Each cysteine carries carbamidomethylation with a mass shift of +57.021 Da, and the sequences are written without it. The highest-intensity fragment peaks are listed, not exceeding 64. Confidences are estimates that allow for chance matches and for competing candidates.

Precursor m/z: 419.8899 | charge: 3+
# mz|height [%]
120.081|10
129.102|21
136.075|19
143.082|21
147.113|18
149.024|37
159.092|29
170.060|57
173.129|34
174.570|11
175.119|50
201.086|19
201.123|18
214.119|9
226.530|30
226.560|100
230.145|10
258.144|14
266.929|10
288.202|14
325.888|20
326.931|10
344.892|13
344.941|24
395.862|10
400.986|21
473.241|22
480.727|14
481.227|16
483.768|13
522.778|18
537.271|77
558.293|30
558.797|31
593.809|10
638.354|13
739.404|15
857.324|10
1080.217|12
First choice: AAAVELEDQRR - 0.99
Elemental formula: C51H88N18O19; Explained intensity: 22%; Bond coverage: 6 of 10; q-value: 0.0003; From protein: Nonmuscle myosin heavy chain b (DAEQUDRAFT_732373, A0A165LNU6); Measured neutral mass: 1256.648 Da
Ions assigned:
175.119: y_1
558.797: y_9++ 13C
558.293: y_9++
473.241: y_7++
143.082: b_2
522.778: y_8++
593.809: y_10++
230.145: y_3++
214.119: b_3

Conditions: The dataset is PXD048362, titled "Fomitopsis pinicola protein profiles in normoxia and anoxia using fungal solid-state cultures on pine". In terms of species, the sample is from Fomitopsis pinicola. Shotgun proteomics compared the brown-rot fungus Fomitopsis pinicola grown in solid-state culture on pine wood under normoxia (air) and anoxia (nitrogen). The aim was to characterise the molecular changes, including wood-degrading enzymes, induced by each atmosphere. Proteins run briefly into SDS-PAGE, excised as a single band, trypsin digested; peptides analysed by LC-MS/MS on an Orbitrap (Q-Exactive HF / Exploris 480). Proteolysis: trypsin. Instrument = Orbitrap Exploris 480.